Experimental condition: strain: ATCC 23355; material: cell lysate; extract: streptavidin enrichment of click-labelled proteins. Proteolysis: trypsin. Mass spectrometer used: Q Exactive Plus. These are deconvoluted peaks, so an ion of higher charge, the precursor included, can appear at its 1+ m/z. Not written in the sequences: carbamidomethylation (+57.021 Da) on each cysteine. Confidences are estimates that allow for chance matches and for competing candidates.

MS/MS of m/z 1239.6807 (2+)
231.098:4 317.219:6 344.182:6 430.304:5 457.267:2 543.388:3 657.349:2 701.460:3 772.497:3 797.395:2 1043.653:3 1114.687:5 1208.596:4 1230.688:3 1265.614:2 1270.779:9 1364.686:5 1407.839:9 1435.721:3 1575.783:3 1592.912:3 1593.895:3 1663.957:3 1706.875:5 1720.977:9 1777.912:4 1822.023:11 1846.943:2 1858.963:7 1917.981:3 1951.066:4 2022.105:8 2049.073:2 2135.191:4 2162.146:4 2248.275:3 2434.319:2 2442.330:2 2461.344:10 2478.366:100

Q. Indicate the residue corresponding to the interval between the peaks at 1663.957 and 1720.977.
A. gap=57.020; residue=glycine (G); residue mass=57.021

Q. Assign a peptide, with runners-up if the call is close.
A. TEIIAETGAGQHGVASALASALLGLK (99%)

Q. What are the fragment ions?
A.
* 231.098 = b_2
* 317.219 = y_3
* 344.182 = b_3
* 430.304 = y_4
* 457.267 = b_4
* 543.388 = y_5
* 657.349 = b_6
* 701.460 = y_7
* 772.497 = y_8
* 797.395 = b_17++
* 1043.653 = y_11
* 1114.687 = y_12
* 1208.596 = b_12
* 1230.688 = precursor-H2O++
* 1265.614 = b_13
* 1270.779 = y_14
* 1364.686 = b_14
* 1407.839 = y_15
* 1435.721 = b_15
* 1575.783 = b_17-H2O
* 1592.912 = y_17
* 1663.957 = y_18
* 1706.875 = b_18
* 1720.977 = y_19
* 1777.912 = b_19
* 1822.023 = y_20
* 1846.943 = b_20-H2O
* 1917.981 = b_21-H2O
* 1951.066 = y_21
* 2022.105 = y_22
* 2049.073 = b_22
* 2135.191 = y_23
* 2162.146 = b_23
* 2248.275 = y_24
* 2478.366 = precursor

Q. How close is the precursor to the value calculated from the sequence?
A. Against the calculated m/z of 1239.6818, the error is -0.8 ppm.

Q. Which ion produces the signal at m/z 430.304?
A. At m/z 430.304 the ion is y_4, which denotes the last 4 residues (LGLK), charge 1+.

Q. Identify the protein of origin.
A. Tryptophan synthase beta chain (trpB, A0AB37VIP6), residues 104 to 129 (other genes whose proteins hold it: 1).

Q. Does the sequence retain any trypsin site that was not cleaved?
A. The peptide contains none.